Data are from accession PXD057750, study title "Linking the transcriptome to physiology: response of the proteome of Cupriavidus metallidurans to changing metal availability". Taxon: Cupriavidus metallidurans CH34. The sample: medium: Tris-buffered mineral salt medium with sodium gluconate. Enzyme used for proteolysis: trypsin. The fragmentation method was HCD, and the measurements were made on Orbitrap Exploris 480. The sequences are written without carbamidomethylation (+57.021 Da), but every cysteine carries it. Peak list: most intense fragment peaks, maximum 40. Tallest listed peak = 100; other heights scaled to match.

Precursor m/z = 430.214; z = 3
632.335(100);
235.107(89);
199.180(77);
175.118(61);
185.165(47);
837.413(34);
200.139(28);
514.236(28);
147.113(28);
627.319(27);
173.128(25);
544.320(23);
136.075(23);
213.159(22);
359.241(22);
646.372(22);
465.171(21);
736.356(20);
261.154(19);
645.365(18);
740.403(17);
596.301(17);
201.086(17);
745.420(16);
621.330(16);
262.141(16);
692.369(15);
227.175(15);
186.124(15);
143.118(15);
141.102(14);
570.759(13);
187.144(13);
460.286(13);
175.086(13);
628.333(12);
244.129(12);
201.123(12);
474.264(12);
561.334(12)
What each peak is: 173.128 is a2, 175.118 is y1, 201.123 is b2, 359.241 is y3, 474.264 is y4, 621.330 is y5, 736.356 is y6, 837.413 is y7
ID: ISNHTDFDALR - firm
PTMs: none
Chemical formula: C55H85N17O19
Protein: Cobyric acid synthase (cobQ, Q1LJM5)
Protein's organism: Cupriavidus metallidurans
Neutral mass: 1287.620 Da
Order not fixed by the main ion series: I1-S2, N3-H4, A9-L10